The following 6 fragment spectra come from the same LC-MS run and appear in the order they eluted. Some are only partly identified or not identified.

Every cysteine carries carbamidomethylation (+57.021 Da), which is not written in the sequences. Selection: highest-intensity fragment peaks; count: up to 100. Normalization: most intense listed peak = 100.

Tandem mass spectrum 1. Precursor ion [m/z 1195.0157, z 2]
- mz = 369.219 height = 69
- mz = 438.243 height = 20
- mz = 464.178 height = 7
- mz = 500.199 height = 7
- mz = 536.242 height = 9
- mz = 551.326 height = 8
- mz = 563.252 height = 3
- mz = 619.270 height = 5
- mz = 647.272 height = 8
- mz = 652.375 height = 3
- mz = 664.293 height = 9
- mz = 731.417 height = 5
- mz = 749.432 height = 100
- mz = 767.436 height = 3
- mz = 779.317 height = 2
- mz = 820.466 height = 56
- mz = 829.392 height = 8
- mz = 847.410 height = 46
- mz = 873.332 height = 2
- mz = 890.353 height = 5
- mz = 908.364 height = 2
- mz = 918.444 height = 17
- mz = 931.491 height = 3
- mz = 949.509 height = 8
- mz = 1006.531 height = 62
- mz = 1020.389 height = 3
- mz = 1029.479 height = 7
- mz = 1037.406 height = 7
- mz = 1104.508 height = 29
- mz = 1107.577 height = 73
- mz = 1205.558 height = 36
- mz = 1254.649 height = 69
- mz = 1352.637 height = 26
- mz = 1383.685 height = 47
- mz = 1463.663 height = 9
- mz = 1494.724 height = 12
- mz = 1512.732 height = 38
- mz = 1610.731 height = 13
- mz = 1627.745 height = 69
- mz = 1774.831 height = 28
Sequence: TDVSNFDEEFTGEAPTLS[Phospho]PPR (99%)
Modifications: phosphorylation on S18; Monoisotopic mass: 2388.0159 Da; Bond coverage: 8 of 20; Protein's organism: Homo sapiens; Neutral mass: 2388.017 Da
Peak annotations:
  749.432 y(7)-H3PO4
  1107.577 y(11)-H3PO4
  1254.649 y(12)-H3PO4
  1006.531 y(10)-H3PO4
  820.466 y(8)-H3PO4
  1383.685 y(13)-H3PO4
  847.410 y(7)
  1512.732 y(14)-H3PO4
  1205.558 y(11)
  1104.508 y(10)
  1774.831 y(16)-H3PO4
  1352.637 y(12)
  438.243 y(4)-H3PO4
  918.444 y(8)
  1463.663 y(13)-H2O
  664.293 b(6)
  647.272 b(6)-NH3
  551.326 y(5)-H3PO4
  949.509 y(9)-H3PO4
  829.392 y(7)-H2O
  1037.406 b(9)
  500.199 b(5)-NH3
  1029.479 y(9)-H2O
  464.178 int SNFD
  890.353 b(8)-H2O
  1020.389 b(9)-NH3
  652.375 y(6)-H3PO4
  908.364 b(8)
  779.317 b(7)

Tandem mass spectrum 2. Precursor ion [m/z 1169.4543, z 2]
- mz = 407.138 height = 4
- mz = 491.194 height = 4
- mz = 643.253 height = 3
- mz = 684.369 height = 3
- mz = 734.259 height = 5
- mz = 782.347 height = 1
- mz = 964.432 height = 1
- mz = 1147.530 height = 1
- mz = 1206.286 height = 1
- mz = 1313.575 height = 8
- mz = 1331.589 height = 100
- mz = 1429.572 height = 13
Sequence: DCYT[Phospho]ANWNPLGDS[Phospho]AFYRK (20%); DCY[Phospho]TANWNPLGDS[Phospho]AFYRK (15%); DCYTANWNPLGDS[Phospho]AFY[Phospho]RK (15%)
Positional isomers that this scan does not fully resolve.
Neutral mass: 2336.894 Da
Peak annotations (best match):
  684.369 y(5)

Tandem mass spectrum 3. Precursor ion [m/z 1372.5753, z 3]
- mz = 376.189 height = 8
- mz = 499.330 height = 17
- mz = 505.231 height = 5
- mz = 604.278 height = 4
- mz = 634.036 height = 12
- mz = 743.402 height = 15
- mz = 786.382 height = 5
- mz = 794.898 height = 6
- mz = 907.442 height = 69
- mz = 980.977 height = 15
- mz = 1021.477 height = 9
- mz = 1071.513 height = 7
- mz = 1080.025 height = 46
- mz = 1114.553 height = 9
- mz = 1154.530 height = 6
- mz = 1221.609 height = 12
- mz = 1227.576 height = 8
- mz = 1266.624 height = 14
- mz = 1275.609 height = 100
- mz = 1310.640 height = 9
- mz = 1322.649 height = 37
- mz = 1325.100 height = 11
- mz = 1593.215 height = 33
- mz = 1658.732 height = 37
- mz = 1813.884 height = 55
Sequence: IFDEVMGCFSDS[Phospho]PPQS[Phospho]PTFPEAGHTSLYDEDKVPR (70%); IFDEVMGCFS[Phospho]DSPPQS[Phospho]PTFPEAGHTSLYDEDKVPR (20%)
Positional isomers that this scan does not fully resolve.
Protein's organism: Homo sapiens; Neutral mass: 4114.704 Da
Peak annotations (best match):
  1275.609 y(23)-H3PO4 2+
  907.442 y(16) 2+
  1813.884 y(16)
  1080.025 y(19) 2+
  1322.649 y(11)
  499.330 y(4)
  980.977 y(17) 2+
  743.402 y(6)
  1221.609 y(10)
  1114.553 y(20)-H3PO4 2+
  1021.477 y(8)
  1227.576 y(21) 2+
  376.189 b(3)
  1071.513 y(19)-NH3 2+
  1154.530 y(20)-H2O 2+
  505.231 b(4)

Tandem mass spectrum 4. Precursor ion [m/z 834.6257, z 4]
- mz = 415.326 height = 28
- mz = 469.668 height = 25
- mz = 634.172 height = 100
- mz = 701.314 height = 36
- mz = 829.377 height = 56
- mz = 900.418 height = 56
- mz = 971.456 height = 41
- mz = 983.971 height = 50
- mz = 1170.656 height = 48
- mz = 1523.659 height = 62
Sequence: DSLGDFIEHY[Phospho]AQLGPSSPEQLAAGAEEGGGPR (35%); DSLGDFIEHYAQLGPSS[Phospho]PEQLAAGAEEGGGPR (10%); DS[Phospho]LGDFIEHYAQLGPSSPEQLAAGAEEGGGPR (5%)
Positional isomers that this scan does not fully resolve.
Neutral mass: 3334.474 Da
Peak annotations (best match):
  1523.659 b(30)-H2O 2+
  829.377 y(9)
  900.418 y(10)
  971.456 y(11)
  701.314 y(7)

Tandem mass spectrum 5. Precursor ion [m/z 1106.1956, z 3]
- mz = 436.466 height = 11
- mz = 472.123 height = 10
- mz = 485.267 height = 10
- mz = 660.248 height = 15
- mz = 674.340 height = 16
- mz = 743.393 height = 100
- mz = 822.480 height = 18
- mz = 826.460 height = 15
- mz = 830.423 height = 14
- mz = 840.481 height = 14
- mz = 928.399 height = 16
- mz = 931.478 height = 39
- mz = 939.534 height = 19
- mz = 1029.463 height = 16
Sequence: ATLQALLEVVASDDGDVLDSFQTSPS[Phospho]TESLK (25%); ATLQALLEVVASDDGDVLDSFQTSPSTES[Phospho]LK (20%); ATLQALLEVVASDDGDVLDSFQTSPST[Phospho]ESLK (10%)
Positional isomers that this scan does not fully resolve.
Neutral mass: 3315.565 Da
Peak annotations (best match):
  743.393 y(7)-H3PO4
  931.478 y(9)-H3PO4
  939.534 b(9)
  822.480 b(8)-H2O
  1029.463 y(9)
  928.399 y(8)
  830.423 y(8)-H3PO4
  840.481 b(8)
  485.267 b(5)

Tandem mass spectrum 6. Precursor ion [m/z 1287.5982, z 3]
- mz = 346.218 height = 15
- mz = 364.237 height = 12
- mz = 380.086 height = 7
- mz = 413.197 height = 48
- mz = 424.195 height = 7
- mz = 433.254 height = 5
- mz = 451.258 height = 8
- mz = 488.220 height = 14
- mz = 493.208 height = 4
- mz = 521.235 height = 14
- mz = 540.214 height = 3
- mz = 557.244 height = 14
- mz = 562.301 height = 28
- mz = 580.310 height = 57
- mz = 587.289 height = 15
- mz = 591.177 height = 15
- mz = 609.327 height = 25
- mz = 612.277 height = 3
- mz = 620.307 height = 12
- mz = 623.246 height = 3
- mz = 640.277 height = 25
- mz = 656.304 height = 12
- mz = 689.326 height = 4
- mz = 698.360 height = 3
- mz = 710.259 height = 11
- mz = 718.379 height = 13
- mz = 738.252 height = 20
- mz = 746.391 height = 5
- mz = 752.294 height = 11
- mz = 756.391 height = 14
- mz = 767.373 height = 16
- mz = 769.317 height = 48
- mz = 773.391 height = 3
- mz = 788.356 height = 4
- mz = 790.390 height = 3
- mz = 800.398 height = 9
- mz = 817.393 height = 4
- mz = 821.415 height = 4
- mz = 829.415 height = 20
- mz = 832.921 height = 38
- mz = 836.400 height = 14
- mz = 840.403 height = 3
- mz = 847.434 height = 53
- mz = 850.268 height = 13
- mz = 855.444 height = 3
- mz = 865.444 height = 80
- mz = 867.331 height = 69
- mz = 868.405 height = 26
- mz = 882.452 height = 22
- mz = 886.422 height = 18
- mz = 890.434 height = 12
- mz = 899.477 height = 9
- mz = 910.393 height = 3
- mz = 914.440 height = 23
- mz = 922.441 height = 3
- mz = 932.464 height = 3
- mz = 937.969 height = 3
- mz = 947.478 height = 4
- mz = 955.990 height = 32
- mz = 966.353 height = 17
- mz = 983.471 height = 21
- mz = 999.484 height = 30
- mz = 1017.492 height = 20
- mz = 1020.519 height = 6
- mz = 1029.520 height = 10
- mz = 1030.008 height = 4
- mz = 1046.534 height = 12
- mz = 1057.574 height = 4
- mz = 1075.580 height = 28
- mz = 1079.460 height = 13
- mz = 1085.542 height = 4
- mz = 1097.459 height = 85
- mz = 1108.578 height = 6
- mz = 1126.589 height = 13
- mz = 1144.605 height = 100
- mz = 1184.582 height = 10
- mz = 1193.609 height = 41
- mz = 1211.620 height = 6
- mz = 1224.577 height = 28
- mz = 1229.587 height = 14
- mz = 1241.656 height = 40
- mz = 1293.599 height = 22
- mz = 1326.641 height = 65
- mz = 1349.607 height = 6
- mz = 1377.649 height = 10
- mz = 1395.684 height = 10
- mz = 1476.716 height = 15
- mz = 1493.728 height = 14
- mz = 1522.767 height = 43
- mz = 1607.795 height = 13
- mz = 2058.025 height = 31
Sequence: HLLSEPSTPLS[Phospho]PPGPGDVFFPSLDPVPDS[Phospho]PNFEVI (90%)
Modifications: phosphorylation on S11 and phosphorylation on S29; Monoisotopic mass: 3859.7675 Da; Bond coverage: 6 of 34; Protein's organism: Homo sapiens; Neutral mass: 3859.773 Da
Peak annotations:
  1144.605 b(11)-H3PO4
  1097.459 y(9)
  865.444 b(8)
  580.310 b(5)
  847.434 b(8)-H2O
  1241.656 b(12)-H3PO4
  832.921 b(17)-H3PO4 2+
  955.990 b(19)-H3PO4 2+
  2058.025 b(20)-H3PO4
  999.484 y(9)-H3PO4
  1224.577 b(11)-H2O
  1075.580 b(10)
  562.301 b(5)-H2O
  609.327 int PSLDPV
  882.452 b(18)-H3PO4 2+
  738.252 int PDS[Phospho]PNF
  521.235 int PPGPGD
  718.379 y(6)
  1607.795 y(15)-H3PO4
  364.237 b(3)
  1029.520 b(20)-H3PO4 2+
  380.086 int PDS[Phospho]
  433.254 b(4)-H2O
  746.391 b(7)-H2O
  1057.574 b(10)-H2O
  922.441 b(18)-H2O 2+

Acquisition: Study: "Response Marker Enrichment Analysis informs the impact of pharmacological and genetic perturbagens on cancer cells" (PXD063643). Sample origin: Homo sapiens. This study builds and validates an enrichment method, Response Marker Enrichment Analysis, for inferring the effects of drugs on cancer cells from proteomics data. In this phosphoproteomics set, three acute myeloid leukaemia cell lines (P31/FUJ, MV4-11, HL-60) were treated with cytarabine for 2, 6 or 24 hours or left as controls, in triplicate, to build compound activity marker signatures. Recorded for this sample: strain: MV4-11; material: acute myeloid leukaemia cell line cells; health: acute myeloid leukaemia; treatment: cytarabine; dose: 2 µM; time: 24 h; extract: phosphopeptide enrichment (TiO2). Proteolytic enzyme: trypsin. The measurements were made on Q Exactive.